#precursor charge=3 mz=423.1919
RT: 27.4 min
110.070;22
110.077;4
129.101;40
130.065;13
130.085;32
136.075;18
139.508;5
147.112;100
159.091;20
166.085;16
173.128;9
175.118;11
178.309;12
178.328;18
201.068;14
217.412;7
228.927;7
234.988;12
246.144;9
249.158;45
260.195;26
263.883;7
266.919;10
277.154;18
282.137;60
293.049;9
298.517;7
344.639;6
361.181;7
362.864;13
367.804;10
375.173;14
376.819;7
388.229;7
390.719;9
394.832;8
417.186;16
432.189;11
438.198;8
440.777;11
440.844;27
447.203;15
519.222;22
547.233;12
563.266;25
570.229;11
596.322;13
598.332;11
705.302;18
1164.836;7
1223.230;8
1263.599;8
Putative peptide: HRGPDWSGC[Nethylmaleimide]K
How sure: almost certain
Close rivals: none
Chemical formula: C54H78N18O16S | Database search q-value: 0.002 | Neutral mass: 1266.554 Da | Stretches of unproven order: H1-D5
Fragment assignments: 110.070: imm(H), 129.101: y1-H2O, 130.085: y1-NH3, 147.112: y1, 159.091: imm(W), 282.137: b5²⁺, 344.639: y5-NH3²⁺, 375.173: y2, 417.186: precursor-H2O³⁺, 432.189: y3, 438.198: b8-H2O²⁺, 447.203: b8²⁺, 519.222: y4, 563.266: b5, 705.302: y5

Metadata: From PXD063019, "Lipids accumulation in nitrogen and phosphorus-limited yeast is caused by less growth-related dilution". The study's record names Yarrowia lipolytica and Rhodotorula toruloides. Cleaved with trypsin. Precursor fragmentation: HCD.